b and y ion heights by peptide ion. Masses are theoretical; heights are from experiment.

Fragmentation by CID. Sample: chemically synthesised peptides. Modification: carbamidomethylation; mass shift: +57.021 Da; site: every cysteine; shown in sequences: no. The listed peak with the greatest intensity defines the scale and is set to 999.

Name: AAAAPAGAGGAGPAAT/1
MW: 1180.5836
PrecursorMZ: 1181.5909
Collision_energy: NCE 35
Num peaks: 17
510.267 10 b_7
544.273 20 y_7
581.304 20 b_8
601.294 70 y_8
638.326 20 b_9
672.331 20 y_9
695.347 110 b_10
729.353 70 y_10
766.384 270 b_11
800.390 20 y_11
823.406 200 b_12
897.442 999 y_12
920.458 70 b_13
968.480 230 y_13
991.496 250 b_14
1039.517 110 y_14
1062.533 769 b_15

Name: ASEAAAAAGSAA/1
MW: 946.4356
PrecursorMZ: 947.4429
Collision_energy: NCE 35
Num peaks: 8
447.220 24 y_6
501.230 73 b_6
518.257 24 y_7
572.267 195 b_7
643.305 390 b_8
700.326 292 b_9
787.358 585 b_10
858.395 999 b_11

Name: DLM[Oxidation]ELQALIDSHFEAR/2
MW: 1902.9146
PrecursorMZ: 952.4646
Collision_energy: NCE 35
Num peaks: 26
375.199 79 y_3
376.154 79 b_3
487.738 26 y_8²⁺
505.196 158 b_4
522.267 210 y_4
618.280 210 b_5
659.326 210 y_5
700.370 79 y_12²⁺
746.339 789 b_6
765.369 105 b_13²⁺
817.376 368 b_7
838.409 184 y_14²⁺
861.385 999 y_7
894.951 315 y_15²⁺
930.460 394 b_8
974.469 841 y_8
1043.544 237 b_9
1087.553 683 y_9
1158.571 710 b_10
1286.649 500 y_11
1382.662 79 b_12
1399.733 131 y_12
1528.775 53 y_13
1529.730 131 b_13
1658.773 105 b_14
1729.810 53 b_15

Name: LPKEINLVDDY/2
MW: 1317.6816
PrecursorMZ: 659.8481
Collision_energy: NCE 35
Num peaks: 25
211.144 10 b_2
297.108 130 y_2
339.239 30 b_3
348.208 20 b_6²⁺
404.750 20 b_7²⁺
412.135 110 y_3
454.284 50 b_8²⁺
468.282 40 b_4
511.203 120 y_4
511.798 160 b_9²⁺
554.780 10 y_9²⁺
569.311 999 b_10²⁺
581.366 210 b_5
603.306 280 y_10²⁺
624.288 60 y_5
695.409 150 b_6
738.330 100 y_6
808.493 360 b_7
851.415 20 y_7
907.561 749 b_8
980.457 20 y_8
1022.588 270 b_9
1108.552 60 y_9
1137.615 100 b_10
1205.605 30 y_10